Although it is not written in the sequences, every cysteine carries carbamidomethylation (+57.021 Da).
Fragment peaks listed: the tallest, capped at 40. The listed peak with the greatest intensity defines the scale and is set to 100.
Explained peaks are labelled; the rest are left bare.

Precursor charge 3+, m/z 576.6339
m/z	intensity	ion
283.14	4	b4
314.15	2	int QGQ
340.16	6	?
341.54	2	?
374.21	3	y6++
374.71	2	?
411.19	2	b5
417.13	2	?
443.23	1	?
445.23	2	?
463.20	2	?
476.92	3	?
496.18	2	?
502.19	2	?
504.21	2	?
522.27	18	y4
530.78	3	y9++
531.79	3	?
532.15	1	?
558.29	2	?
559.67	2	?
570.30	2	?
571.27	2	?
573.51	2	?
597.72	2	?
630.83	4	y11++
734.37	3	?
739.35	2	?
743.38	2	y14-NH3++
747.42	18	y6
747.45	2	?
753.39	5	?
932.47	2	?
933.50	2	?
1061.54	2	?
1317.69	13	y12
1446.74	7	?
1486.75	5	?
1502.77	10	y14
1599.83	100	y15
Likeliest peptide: GAPGQGSIQGQPKPYSR
Conf.: high, 99%
Runners-up: none close
Mods: none; Intensity explained: 71%; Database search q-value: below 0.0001; Neutral mass: 1726.880 Da

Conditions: Derived from Caulobacter vibrioides NA1000. Sample details: strain: NA1000; material: whole cells. Peptides were generated by digestion with trypsin. Mass spectrometer: timsTOF Pro.